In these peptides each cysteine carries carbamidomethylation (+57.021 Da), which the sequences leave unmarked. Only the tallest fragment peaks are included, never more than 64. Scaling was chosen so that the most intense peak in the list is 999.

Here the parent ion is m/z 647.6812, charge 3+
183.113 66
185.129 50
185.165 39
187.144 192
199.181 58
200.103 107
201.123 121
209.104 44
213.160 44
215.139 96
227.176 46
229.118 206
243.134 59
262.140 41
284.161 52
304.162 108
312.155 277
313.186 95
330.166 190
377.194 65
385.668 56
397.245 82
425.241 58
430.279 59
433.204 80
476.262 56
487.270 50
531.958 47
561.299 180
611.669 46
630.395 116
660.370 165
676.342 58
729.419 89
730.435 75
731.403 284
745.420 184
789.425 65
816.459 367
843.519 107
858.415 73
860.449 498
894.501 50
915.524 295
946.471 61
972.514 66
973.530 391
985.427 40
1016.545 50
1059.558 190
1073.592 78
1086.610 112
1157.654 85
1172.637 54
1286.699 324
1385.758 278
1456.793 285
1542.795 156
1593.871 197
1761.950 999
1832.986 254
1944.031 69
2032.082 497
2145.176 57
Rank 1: VINPMDDAEIIELLIDK
Probability correct: 90%
Competing matches: nothing close
PTMs: none
Elemental formula: C86H145N19O29S
Theoretical neutral mass: 1940.0176 Da
Precursor error: +2.1 ppm
Explained intensity: 4%
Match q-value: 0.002
Protein match: Transcription termination factor Rho (rho, A0A0B7H1W5)
Protein positions: 491-507
Observed mass: 1940.022 Da
What each peak is:
mz,ion
262.140,y2
730.435,y6
843.519,y7
213.160,b2
985.427,b9
185.165,a2
Probable co-eluting peptide: LDTIIAQAPAHAVEALLEAVKEER (4+), giving b2 229.118, y2 304.162, b3 330.166, y3 433.204, y4 561.299, y5 660.370, y6 731.403, y7 860.449, y8 973.530, y9 1086.610, y10 1157.654, y11 1286.699, y12 1385.758, y13 1456.793, y14 1593.871, y16 1761.950, y17 1832.986, y19 2032.082, y20 2145.176

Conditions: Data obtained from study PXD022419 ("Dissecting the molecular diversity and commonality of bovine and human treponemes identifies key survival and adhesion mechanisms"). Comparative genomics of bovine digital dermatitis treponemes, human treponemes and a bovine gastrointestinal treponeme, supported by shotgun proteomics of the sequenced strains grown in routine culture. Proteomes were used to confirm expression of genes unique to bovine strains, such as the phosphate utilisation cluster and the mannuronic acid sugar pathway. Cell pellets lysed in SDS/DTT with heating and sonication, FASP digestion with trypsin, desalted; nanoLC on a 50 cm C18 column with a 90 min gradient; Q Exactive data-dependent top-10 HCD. Experimental condition: organism: Treponema phagedenis; material: cell pellet. The digesting enzyme was trypsin. The measurements were made on Q Exactive.